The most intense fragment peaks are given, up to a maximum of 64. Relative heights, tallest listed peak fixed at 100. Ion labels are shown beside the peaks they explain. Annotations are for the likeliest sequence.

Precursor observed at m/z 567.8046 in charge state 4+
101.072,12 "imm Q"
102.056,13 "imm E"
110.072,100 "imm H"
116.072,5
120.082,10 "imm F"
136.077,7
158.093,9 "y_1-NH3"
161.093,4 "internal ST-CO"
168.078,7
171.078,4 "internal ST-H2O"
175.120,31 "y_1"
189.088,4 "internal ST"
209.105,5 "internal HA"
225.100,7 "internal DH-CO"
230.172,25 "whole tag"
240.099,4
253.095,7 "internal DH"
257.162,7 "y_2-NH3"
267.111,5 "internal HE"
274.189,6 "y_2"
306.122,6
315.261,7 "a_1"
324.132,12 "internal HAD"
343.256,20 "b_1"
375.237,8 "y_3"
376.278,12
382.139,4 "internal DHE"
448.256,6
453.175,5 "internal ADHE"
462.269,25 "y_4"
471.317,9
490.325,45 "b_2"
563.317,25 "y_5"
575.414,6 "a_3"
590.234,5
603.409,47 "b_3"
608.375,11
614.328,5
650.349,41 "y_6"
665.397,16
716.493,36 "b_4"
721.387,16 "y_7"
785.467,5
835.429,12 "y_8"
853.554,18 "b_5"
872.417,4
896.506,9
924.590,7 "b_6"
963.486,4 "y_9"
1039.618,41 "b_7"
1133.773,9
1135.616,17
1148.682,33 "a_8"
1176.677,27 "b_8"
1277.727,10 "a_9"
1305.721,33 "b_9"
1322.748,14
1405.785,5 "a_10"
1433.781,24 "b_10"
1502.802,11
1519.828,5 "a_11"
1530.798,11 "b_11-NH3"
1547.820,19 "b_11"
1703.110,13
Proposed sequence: (+229.16)-IFILHADHEQNASTSTVR
Certainty: 99%
Mass error: +1.4 ppm
Intensity explained: 82%
Source protein: Citrate synthase (cisY, Q0K8G2)
Location: 227-244
Measured neutral mass: 2267.189 Da

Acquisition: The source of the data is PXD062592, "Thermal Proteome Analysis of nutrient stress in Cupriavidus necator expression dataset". This sample is of Cupriavidus necator H16 origin. The study examines how Cupriavidus necator H16 responds to nitrogen limitation, which induces PHA bioplastic production. Cells were grown 48 h in minimal gluconate medium with full or limited ammonium. They were compared by expression proteomics and by TMT-labelled thermal proteome profiling of intact cells across a heat gradient. The sample: strain: H16; material: cells. Proteins were subjected to digestion with trypsin. The instrument in this experiment was Q Exactive. Fragments with a clear isotope pattern were recalculated as singly charged ions.